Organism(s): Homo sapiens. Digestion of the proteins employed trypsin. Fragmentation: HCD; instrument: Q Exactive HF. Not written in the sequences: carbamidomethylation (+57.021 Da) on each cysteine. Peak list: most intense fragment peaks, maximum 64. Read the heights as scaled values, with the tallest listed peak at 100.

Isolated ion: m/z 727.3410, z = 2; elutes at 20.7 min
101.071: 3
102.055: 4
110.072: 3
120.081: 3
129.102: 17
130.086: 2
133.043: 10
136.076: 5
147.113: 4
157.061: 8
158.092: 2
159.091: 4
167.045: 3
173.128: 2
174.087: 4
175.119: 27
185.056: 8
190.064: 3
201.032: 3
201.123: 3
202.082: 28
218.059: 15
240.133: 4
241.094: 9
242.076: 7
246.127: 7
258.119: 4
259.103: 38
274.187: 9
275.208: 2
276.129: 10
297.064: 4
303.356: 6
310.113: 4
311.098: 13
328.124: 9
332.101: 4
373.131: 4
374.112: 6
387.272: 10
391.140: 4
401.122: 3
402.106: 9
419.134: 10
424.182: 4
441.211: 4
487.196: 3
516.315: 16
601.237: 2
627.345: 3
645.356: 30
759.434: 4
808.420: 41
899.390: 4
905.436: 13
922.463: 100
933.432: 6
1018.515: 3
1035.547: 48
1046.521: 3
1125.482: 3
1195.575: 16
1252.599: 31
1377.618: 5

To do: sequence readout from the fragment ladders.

Precursor at m/z 727.3410 and 2+, hence neutral mass 1452.667 Da.

Start at 19.018 (water plus a proton) and follow the y series from the C-terminus:
y1 175.119: +156.101 = R
y2 274.187: +99.068 = V
y3 387.272: +113.085 = L/I
y4 516.315: +129.043 = E
y5 645.356: +129.041 = E
y6 808.420: +163.064 = Y
y7 922.463: +114.043 = N
y8 1035.547: +113.084 = L/I
y9 1195.575: +160.028 = C(+57.02)
y10 1252.599: +57.024 = G
Delta (MH+ - last y): 201.08 = a gap (could be N + S, in either order)

Beginning at a proton (1.007), read the b ions from the N-terminus:
b2 202.082: +201.075 = a gap (could be N + S, in either order)
b3 259.103: +57.021 = G
b4 419.134: +160.031 = C(+57.02)

Combined: (201.075 Da)GCLNYEELVR. These steps give only the mass of each gap. L stands for leucine or isoleucine, which have the same mass.

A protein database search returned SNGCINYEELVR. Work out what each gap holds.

201.075 = SN (calculated 201.075)
Total: 1452.667 Da calculated, 1452.667 Da from the precursor.

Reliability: secure, 99%
Ion assignments: 922.463 (y7); 1035.547 (y8); 808.420 (y6); 259.103 (b3); 1252.599 (y10); 645.356 (y5); 202.082 (b2); 175.119 (y1); 516.315 (y4); 1195.575 (y9); 218.059 (internal GC); 905.436 (y7-NH3); 387.272 (y3); 133.043 (imm C(cam)); 419.134 (b4); 274.187 (y2); 402.106 (b4-NH3); 241.094 (b3-H2O); 185.056 (b2-NH3); 242.076 (b3-NH3); 136.076 (imm Y); 332.101 (internal NGC); 174.087 (a2); 391.140 (a4); 102.055 (imm E); 401.122 (b4-H2O); 190.064 (internal GC-CO); 1018.515 (y8-NH3); 627.345 (y5-H2O); 158.092 (y1-NH3)